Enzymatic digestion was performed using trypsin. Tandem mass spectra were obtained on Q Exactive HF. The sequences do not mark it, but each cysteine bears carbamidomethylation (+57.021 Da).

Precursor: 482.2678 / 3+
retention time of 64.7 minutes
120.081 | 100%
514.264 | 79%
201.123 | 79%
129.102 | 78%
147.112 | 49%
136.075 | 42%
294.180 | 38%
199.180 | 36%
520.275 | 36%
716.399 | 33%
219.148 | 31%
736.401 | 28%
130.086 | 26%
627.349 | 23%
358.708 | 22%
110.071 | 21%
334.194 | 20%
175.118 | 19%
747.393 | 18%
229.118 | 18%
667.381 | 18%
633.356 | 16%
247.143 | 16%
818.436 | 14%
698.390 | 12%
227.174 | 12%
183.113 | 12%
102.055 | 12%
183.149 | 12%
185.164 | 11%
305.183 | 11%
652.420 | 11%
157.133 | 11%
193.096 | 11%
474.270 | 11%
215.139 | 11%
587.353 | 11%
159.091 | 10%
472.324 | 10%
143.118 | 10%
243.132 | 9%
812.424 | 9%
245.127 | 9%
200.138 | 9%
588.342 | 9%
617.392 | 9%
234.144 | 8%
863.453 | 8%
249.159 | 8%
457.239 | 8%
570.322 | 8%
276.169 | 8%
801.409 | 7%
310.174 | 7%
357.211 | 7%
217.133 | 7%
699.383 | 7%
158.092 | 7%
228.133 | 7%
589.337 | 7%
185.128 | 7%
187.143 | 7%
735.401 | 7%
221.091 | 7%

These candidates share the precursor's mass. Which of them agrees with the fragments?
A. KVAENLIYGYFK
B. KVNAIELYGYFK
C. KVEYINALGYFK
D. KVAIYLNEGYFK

Option: C; peptide: KVEYINALGYFK.

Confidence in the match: confident, 99%
Fragment assignments:
- imm F, 120.081
- y4, 514.264
- y1-H2O, 129.102
- y1, 147.112
- imm Y, 136.075
- y2, 294.180
- b4, 520.275
- y1-NH3, 130.086
- y5, 627.349
- b6, 747.393
- b5, 633.356
- b7, 818.436
- y6, 698.390
- imm E, 102.055
- y7, 812.424
- y3, 457.239
- y2-H2O, 276.169
- b7-NH3, 801.409
- b3, 357.211